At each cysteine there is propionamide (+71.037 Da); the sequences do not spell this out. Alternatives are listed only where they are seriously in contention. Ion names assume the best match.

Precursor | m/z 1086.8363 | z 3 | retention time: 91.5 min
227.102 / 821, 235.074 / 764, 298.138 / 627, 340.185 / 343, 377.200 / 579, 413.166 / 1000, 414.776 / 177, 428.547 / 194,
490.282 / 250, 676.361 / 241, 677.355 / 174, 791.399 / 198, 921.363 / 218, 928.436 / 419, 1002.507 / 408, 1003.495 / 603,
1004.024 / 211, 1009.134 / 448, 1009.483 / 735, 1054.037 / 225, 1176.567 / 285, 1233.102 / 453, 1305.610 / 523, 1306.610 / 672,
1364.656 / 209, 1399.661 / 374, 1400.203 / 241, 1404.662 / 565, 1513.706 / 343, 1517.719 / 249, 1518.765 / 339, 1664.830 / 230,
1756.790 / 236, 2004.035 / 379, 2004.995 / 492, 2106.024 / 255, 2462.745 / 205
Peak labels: 377.200 y3; 490.282 y4; 676.361 y5; 791.399 y6; 928.436 y7; 1176.567 y9; 1305.610 y10; 1404.662 y11; 1664.830 y13; 2004.035 y16; 1002.507 y16^2; 1233.102 y20^2; 1399.661 y23^2; 235.074 b2; 298.138 PEA internal; 340.185 PLE internal; 413.166 PEAD internal; 1306.610 y10 M+1
Possible identities: {"SM[Oxidation]PEADFSSWTPLEFLVETFHDWITEK": "99%"}
Mods: oxidation on M2 | Elemental formula: C151H212N32O47S | Calculated monoisotopic mass: 3257.4903 Da | Mass error: -1.0 ppm | Intensity explained: 57% | Backbone bonds with an ion: 13 of 26 | From protein: Dihydropteridine reductase (QDPR, Q3T0Z7) | Residues whose order the peaks leave open: S1-M2, P3-E4, A5-F7, S8-T11, P12-E14, F15-L16, T19-F20, T25-K27

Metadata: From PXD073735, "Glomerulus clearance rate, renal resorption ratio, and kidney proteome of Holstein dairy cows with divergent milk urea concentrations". Sample: Bos taurus. Experimental condition: strain: German Holstein; material: kidney cortex and medulla; medium: total mixed ration, 15% crude protein. Digestion of the proteins employed trypsin. Run on Q Exactive HF.